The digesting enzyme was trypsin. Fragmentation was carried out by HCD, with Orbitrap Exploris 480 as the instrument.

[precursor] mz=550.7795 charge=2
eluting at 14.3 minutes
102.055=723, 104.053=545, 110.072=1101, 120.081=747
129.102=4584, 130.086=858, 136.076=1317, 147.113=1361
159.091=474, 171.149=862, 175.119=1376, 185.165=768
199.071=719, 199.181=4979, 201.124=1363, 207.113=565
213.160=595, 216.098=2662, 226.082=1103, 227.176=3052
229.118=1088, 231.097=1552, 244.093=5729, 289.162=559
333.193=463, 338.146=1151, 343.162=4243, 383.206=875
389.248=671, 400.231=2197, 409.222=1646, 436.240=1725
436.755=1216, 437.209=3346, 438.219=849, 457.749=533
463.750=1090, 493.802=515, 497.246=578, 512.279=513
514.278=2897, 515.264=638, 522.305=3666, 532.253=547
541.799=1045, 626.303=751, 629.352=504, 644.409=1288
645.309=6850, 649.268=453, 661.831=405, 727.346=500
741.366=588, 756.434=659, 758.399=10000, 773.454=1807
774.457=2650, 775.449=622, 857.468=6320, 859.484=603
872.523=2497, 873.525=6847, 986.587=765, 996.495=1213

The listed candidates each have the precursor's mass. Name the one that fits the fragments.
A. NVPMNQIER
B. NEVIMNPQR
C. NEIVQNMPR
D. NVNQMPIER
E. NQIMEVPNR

(B)

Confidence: firm, 99%
Peak assignments:
m/z 102.06: immonium E
m/z 104.05: immonium M
m/z 175.12: y1
m/z 185.17: internal VI-CO
m/z 201.12: internal EV-CO
m/z 213.16: internal VI
m/z 216.10: a2
m/z 226.08: b2-H2O
m/z 229.12: internal EV
m/z 244.09: b2
m/z 343.16: b3
m/z 383.21: y3-NH3
m/z 400.23: y3
m/z 497.25: y4-NH3
m/z 514.28: y4
m/z 645.31: y5
m/z 741.37: y6-NH3
m/z 758.40: y6
m/z 857.47: y7